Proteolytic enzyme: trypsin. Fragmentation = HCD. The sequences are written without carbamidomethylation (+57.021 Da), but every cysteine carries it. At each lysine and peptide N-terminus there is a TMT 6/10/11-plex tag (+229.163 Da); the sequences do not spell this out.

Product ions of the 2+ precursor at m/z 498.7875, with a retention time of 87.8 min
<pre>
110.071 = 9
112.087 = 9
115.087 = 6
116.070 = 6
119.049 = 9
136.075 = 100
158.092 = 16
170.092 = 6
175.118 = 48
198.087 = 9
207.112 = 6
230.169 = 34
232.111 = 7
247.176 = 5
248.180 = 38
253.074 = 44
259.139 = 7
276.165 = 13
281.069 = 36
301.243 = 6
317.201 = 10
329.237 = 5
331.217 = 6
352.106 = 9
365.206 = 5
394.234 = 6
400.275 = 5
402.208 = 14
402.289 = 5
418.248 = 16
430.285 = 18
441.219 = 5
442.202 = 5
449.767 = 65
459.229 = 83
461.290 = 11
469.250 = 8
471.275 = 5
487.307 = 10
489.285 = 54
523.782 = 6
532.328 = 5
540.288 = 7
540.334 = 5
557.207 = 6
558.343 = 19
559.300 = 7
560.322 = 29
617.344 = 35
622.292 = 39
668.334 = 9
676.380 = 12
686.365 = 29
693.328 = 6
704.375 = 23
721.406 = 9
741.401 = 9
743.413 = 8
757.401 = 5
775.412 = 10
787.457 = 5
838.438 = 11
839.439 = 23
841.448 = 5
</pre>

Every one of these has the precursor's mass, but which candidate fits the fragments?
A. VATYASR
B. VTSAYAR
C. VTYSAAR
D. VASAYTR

Final answer: D, VASAYTR.

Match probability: 0.99
Explained peaks:
imm. R-17: 112.087
imm. Y: 136.075
y1-17: 158.092
y1: 175.118
whole tag: 230.169
y2-17: 259.139
y2: 276.165
a1: 301.243
b1: 329.237
b2: 400.275
b3: 487.307
b4-18: 540.334
b4: 558.343
y6: 668.334
b5: 721.406